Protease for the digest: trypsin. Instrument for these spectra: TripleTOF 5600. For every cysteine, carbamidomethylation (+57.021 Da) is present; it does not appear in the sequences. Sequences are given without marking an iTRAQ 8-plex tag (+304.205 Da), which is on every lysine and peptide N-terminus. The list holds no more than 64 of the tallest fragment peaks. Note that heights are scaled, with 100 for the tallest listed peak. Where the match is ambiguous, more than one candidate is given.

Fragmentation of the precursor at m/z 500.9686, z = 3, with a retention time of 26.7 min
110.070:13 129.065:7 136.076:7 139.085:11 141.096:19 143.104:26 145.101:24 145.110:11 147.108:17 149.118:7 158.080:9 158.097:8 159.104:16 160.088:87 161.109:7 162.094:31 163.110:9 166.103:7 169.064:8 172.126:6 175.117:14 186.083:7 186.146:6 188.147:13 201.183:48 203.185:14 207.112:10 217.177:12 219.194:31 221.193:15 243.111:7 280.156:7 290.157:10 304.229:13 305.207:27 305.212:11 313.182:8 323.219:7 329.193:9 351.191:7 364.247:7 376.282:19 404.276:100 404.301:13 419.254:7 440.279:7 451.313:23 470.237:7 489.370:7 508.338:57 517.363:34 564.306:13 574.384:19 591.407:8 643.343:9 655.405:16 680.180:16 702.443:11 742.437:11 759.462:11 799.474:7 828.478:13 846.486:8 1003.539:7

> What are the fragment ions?
m/z 404.28: b1
m/z 508.34: y2
m/z 517.36: b2
m/z 451.31: y1
m/z 376.28: a1
m/z 574.38: b3
m/z 655.41: y3
m/z 828.48: b6-18
m/z 305.21: whole tag
m/z 702.44: b4
m/z 742.44: y4
m/z 759.46: b5
m/z 846.49: b6
m/z 489.37: a2

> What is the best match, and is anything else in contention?
VLGQGSFGK (almost certain)

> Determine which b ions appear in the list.
b1, b2, b3, b4, b5 and b6.

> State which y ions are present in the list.
y1, y2, y3 and y4.

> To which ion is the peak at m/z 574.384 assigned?
m/z 574.384 is labelled b3, which refers to the first 3 residues (VLG), charge 1+.

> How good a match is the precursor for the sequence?
The m/z calculates to 500.9713, so the error is -5.4 ppm.